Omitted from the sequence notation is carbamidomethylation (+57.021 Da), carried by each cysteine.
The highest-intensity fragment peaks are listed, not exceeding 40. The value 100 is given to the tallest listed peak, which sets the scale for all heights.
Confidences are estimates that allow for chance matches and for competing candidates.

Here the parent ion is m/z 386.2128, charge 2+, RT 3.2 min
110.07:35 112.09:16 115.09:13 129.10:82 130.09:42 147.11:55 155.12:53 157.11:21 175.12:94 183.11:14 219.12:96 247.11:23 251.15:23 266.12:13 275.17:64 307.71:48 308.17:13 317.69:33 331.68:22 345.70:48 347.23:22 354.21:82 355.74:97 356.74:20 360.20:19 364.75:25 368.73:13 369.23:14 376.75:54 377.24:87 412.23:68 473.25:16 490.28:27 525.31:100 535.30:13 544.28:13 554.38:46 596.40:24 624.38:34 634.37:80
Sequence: M(ox)VLHGAK [99%]
Formula: C33H58N10O9S
Monoisotopic mass: 770.4109 Da
Mass error: +0.2 ppm
Explained intensity: 46%
Observed mass: 770.411 Da
Residues whose order the peaks leave open: G5-A6
Fragment ions: 147.11 y1 | 275.17 y3 | 412.23 y4 | 525.31 y5 | 624.38 y6 | 247.11 b2 | 360.20 b3 | 129.10 y1-H2O | 130.09 y1-NH3 | 183.11 b2-CH4SO | 490.28 b5-CH4SO | 219.12 a2 | 354.21 precursor-CH4SO²⁺ | 266.12 int. HGA | 308.17 int. LHG | 110.07 imm H

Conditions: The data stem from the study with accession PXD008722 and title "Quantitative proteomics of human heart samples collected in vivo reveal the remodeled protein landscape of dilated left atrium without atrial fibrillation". Sample: Homo sapiens. Conditions of this sample: material: right atrium biopsy; clinical group: mitral valve regurgitation; fraction: 10. Digestion protease: trypsin. Instrument and fragmentation method: Q Exactive, HCD.